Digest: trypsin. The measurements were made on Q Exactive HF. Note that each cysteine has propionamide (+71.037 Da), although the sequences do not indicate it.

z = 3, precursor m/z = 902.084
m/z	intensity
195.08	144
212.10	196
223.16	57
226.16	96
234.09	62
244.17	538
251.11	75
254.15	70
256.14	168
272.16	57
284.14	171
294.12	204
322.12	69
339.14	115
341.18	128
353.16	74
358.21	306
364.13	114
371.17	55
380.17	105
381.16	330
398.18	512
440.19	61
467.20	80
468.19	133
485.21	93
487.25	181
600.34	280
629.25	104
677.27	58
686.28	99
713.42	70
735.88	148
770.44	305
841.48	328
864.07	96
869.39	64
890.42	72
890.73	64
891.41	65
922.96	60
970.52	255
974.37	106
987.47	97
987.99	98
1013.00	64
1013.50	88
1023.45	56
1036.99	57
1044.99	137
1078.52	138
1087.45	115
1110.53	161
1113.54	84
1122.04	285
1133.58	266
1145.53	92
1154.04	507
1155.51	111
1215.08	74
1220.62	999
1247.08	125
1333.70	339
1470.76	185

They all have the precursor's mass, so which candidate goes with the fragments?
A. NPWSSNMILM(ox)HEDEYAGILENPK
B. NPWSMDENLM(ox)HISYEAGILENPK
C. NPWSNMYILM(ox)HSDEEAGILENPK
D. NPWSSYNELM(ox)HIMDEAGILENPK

B
The b and y ion matches total 15 for A, 25 for B, 15 for C and 14 for D.

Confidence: 0.99
Assignments: 244.17 y2+ | 358.21 y3+ | 487.25 y4+ | 600.34 y5+ | 713.42 y6+ | 770.44 y7+ | 841.48 y8+ | 970.52 y9+ | 1133.58 y10+ | 1220.62 y11+ | 1333.70 y12+ | 1470.76 y13+ | 735.88 y13++ | 922.96 y16++ | 987.47 y17++ | 1044.99 y18++ | 1110.53 y19++ | 1154.04 y20++ | 1247.08 y21++ | 864.07 y22+++ | 212.10 b2+ | 398.18 b3+ | 485.21 b4+ | 974.37 b8+ | 1087.45 b9+ | 686.28 b11++ | 226.16 y2-H2O+ | 341.18 y3-NH3+ | 1013.00 y18-CH4SO++ | 1078.52 y19-CH4SO++ | 1122.04 y20-CH4SO++ | 1145.53 y20-NH3++ | 1215.08 y21-CH4SO++ | 195.08 b2-NH3+ | 380.17 b3-H2O+ | 381.16 b3-NH3+ | 467.20 b4-H2O+ | 468.19 b4-NH3+ | 677.27 b11-H2O++ | 256.14 int PW-CO | 284.14 int PW | 353.16 int PWS-H2O | 371.17 int PWS | 1013.50 y18-CH4SO++ isotope